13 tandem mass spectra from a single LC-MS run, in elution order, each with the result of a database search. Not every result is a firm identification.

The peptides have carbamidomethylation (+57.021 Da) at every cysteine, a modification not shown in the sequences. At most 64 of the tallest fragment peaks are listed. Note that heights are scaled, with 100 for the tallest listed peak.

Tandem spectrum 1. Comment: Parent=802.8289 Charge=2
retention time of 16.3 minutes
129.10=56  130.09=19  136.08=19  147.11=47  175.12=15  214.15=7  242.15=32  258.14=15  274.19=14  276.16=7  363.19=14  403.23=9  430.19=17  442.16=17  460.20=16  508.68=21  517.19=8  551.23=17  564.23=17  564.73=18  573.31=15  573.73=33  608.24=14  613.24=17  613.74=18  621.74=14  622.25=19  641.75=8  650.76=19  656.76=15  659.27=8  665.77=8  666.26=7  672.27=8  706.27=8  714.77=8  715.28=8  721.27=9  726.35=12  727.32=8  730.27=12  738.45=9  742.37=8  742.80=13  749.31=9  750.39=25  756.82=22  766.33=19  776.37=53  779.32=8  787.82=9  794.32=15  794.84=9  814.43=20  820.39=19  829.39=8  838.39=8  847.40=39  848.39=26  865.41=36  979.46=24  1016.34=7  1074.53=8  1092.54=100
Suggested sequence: no confident match

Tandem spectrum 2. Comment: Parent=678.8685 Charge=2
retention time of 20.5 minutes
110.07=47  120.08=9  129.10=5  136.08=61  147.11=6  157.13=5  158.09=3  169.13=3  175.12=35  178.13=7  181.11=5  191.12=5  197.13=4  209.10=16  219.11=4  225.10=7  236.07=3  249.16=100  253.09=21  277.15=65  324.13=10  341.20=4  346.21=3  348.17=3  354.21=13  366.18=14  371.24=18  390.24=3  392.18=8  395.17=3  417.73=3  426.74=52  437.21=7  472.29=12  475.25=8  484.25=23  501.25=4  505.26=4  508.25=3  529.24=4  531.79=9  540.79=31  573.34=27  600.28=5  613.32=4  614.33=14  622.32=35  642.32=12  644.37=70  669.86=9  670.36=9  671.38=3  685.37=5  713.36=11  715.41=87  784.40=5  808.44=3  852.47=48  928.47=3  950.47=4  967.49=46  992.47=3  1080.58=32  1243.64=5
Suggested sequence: YLIGEHVGVDVR
Match confidence: speculative
Identified fragments: 249.16 [a2] | 644.37 [y6] | 277.15 [b2] | 136.08 [Y immonium] | 110.07 [H immonium] | 967.49 [y9] | 175.12 [y1] | 1080.58 [y10] | 540.79 [y10^2+] | 484.25 [y9^2+] | 366.18 [internal EHV] | 713.36 [b6] | 324.13 [internal GEH] | 531.79 [y10-H2O^2+] | 670.36 [p-H2O^2+ iso1] | 669.86 [p-H2O^2+] | 475.25 [y9-H2O^2+] | 437.21 [internal IGEH] | 685.37 [a6] | 950.47 [y9-NH3] | 390.24 [b3] | 158.09 [y1-NH3] | 348.17 [internal EHV-H2O]

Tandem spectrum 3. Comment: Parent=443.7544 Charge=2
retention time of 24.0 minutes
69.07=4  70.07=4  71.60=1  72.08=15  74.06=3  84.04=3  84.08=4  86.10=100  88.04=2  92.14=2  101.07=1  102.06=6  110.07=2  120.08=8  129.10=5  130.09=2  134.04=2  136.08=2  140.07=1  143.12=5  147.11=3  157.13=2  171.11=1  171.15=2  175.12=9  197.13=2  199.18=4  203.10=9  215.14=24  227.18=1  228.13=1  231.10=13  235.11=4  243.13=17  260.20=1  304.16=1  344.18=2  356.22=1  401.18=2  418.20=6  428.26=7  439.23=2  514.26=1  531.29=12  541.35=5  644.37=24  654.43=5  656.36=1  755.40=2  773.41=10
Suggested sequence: IEILNER
Match confidence: good
Identified fragments: 86.10 [L/I immonium] | 215.14 [a2] | 644.37 [y5] | 243.13 [b2] | 531.29 [y4] | 773.41 [y6] | 175.12 [y1] | 418.20 [y3] | 102.06 [E immonium] | 199.18 [internal IL-CO] | 84.04 [E-H2O immonium] | 401.18 [y3-NH3] | 755.40 [y6-H2O] | 227.18 [internal IL] | 304.16 [y2] | 356.22 [b3] | 514.26 [y4-NH3] | 228.13 [internal LN]
Probable second peptide in the scan: TELIGPVR/2 at m/z 442.76, with 231.10 [b2] | 344.18 [b3] | 428.26 [y4] | 541.35 [y5] | 654.43 [y6]

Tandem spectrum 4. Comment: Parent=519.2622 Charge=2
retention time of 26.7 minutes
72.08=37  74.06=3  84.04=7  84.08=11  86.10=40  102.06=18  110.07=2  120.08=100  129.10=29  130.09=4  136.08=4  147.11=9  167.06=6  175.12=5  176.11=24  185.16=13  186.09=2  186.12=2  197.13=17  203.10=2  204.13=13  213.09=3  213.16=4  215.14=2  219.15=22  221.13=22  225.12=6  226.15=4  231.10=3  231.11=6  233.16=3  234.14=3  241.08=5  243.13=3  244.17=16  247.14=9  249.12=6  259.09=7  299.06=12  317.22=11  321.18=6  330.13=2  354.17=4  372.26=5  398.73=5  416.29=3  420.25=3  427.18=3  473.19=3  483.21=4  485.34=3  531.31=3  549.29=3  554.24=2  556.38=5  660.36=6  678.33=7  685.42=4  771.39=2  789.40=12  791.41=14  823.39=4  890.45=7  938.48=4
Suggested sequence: FTEEVDGIK
Match confidence: good
Identified fragments: 120.08 [F immonium] | 86.10 [L/I immonium] | 72.08 [V immonium] | 129.10 [y1-H2O] | 221.13 [a2] | 102.06 [E immonium] | 789.40 [y7] | 84.08 [K-NH3 immonium] | 317.22 [y3] | 147.11 [y1] | 259.09 [internal EE] | 890.45 [y8] | 84.04 [E-H2O immonium] | 249.12 [b2] | 660.36 [y6] | 231.11 [b2-H2O] | 241.08 [internal EE-H2O] | 130.09 [y1-NH3] | 231.10 [internal TE] | 74.06 [T immonium] | 213.09 [internal TE-H2O] | 473.19 [internal EEVD] | 531.31 [y5] | 203.10 [internal TE-CO] | 771.39 [y7-H2O]

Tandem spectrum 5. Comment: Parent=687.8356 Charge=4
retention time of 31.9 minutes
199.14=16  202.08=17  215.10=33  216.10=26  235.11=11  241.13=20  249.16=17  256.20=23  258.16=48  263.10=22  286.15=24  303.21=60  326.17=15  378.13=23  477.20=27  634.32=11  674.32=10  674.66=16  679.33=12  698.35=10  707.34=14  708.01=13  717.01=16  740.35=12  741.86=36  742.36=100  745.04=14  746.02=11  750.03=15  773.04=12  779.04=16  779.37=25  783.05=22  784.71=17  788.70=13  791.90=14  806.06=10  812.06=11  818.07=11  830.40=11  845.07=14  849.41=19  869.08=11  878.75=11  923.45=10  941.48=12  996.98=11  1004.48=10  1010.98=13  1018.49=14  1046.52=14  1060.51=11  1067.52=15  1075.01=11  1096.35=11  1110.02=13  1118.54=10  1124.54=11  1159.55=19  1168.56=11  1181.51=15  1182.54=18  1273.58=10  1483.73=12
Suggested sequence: no confident match

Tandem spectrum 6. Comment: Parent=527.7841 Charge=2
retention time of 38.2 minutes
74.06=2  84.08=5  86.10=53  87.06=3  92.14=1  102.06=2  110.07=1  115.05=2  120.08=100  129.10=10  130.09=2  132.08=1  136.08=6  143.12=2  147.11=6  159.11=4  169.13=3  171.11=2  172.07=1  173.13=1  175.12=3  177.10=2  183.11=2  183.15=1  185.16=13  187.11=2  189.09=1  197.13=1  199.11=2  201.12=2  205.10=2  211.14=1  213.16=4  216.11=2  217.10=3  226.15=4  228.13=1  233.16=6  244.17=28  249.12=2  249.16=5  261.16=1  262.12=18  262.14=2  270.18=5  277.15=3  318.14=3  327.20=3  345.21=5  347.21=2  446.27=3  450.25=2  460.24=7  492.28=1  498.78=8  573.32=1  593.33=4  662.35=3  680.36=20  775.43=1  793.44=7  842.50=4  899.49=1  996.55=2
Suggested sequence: unidentified

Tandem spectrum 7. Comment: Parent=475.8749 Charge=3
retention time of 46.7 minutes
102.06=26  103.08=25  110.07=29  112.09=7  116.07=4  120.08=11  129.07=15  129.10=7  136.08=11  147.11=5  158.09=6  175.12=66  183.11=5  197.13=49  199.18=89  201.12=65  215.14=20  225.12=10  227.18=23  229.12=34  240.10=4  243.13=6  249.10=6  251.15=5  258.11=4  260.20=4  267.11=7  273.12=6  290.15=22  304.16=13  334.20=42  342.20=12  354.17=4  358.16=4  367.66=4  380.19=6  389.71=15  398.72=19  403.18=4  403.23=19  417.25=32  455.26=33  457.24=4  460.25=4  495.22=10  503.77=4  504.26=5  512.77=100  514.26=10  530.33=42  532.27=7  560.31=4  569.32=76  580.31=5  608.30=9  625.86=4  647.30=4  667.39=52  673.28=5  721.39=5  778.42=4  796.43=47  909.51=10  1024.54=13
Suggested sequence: no reliable match

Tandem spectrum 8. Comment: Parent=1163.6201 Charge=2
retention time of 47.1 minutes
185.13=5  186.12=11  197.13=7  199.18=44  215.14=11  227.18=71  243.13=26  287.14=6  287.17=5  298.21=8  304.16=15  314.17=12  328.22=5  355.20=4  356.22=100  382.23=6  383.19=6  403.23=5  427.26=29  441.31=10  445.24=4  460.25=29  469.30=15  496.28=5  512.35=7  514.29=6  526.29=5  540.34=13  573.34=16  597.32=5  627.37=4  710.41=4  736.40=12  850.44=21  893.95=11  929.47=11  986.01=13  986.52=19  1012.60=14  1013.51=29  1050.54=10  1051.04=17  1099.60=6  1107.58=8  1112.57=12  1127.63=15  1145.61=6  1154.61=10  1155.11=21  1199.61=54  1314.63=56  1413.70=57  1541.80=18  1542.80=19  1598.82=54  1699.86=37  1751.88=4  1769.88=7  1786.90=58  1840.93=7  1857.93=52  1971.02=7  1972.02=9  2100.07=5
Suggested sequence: LLEIASTGKVDSVYNYLGVRE
Match confidence: firm
Identified fragments: 356.22 [b3] | 227.18 [b2] | 1786.90 [y16] | 1413.70 [y12] | 1314.63 [y11] | 1199.61 [y10] | 1598.82 [y14] | 1857.93 [y17] | 199.18 [a2] | 1699.86 [y15] | 427.26 [internal LEIA] | 1013.51 [y8] | 460.25 [y4] | 243.13 [internal LE] | 1155.11 [p-NH3^2+] | 850.44 [y7] | 986.52 [y18^2+ iso1] | 1542.80 [y13 iso1] | 1541.80 [y13] | 1051.04 [y19^2+ iso1] | 573.34 [y5] | 469.30 [b4] | 304.16 [y2] | 1127.63 [b11] | 1012.60 [b10] | 986.01 [y18^2+] | 540.34 [b5] | 736.40 [y6] | 314.17 [internal EIA] | 1112.57 [y9] | 215.14 [internal LE-CO] | 929.47 [y17^2+] | 893.95 [y16^2+] | 186.12 [internal GK] | 441.31 [a4] | 1154.61 [p-H2O^2+] | 1050.54 [y19^2+] | 1972.02 [y18 iso1] | 1769.88 [y16-NH3] | 1971.02 [y18] | 512.35 [a5] | 287.14 [y2-NH3] | 185.13 [internal IA] | 403.23 [y3] | 2100.07 [y19] | 328.22 [a3] | 287.17 [internal TGK] | 627.37 [b6] | 710.41 [b7-H2O]

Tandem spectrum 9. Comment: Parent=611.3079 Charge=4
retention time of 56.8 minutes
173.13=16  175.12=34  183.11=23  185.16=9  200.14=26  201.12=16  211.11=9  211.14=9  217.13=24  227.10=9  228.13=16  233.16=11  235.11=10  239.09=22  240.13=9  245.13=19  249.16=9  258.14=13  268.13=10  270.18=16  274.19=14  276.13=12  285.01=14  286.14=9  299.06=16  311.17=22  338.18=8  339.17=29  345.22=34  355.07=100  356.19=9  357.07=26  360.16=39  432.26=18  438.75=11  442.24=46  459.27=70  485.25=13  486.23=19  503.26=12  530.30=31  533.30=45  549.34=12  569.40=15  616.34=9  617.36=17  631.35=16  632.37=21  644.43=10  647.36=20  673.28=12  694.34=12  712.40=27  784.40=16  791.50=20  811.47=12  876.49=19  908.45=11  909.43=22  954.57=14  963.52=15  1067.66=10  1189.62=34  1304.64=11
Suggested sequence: no confident match

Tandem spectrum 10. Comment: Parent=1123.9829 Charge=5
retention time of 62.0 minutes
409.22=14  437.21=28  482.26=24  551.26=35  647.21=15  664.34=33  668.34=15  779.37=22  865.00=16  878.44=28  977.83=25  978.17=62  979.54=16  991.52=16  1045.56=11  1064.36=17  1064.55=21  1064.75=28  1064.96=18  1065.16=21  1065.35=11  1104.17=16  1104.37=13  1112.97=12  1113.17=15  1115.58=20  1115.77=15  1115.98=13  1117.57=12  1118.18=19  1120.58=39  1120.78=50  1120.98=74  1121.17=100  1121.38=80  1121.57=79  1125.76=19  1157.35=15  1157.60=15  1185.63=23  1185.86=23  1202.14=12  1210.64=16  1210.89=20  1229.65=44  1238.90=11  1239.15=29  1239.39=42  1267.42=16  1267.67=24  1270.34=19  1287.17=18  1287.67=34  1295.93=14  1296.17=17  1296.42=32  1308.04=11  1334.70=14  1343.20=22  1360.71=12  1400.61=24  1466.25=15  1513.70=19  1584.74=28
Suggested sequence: unknown

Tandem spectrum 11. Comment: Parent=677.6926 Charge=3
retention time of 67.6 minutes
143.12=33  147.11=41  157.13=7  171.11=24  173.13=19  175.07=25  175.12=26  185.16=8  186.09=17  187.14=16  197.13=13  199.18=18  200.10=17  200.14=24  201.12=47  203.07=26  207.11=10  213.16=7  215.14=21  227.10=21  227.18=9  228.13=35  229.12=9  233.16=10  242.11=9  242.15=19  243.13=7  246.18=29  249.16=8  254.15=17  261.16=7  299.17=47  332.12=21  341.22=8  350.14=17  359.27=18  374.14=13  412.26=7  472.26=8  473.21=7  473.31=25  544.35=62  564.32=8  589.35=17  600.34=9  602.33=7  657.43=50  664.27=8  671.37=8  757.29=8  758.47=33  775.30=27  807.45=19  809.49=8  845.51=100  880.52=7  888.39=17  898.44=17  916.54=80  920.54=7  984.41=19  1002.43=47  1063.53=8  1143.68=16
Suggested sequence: no peptide assigned

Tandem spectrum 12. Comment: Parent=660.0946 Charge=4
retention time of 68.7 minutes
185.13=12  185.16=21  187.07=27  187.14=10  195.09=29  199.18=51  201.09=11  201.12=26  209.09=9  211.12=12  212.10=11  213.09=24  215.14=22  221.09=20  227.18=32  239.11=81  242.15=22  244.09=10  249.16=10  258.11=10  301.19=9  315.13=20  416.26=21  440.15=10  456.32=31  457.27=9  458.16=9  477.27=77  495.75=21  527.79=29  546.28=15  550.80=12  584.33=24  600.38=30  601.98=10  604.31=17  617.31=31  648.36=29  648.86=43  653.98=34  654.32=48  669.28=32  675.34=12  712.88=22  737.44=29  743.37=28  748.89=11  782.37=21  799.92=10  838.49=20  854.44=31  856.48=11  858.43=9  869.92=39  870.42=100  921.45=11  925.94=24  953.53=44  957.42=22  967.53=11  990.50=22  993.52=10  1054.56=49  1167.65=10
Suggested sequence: no reliable match

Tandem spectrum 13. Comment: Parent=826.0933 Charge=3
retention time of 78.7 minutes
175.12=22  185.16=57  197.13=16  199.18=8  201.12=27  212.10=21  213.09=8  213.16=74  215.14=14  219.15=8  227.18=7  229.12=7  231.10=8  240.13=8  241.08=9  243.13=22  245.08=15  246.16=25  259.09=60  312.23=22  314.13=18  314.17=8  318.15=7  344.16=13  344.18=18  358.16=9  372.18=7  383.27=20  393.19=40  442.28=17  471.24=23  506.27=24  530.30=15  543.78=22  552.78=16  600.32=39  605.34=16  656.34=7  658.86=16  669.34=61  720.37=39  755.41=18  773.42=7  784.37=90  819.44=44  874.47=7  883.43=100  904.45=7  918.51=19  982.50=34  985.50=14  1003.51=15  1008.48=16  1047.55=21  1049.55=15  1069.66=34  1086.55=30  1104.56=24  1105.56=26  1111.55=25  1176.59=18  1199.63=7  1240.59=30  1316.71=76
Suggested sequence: not identified

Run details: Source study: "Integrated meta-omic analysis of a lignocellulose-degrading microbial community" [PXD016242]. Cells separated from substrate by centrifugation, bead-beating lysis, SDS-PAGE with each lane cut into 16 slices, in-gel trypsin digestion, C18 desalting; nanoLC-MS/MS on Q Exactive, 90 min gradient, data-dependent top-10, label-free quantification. enzyme=trypsin. Spectra were recorded on Q Exactive using HCD fragmentation.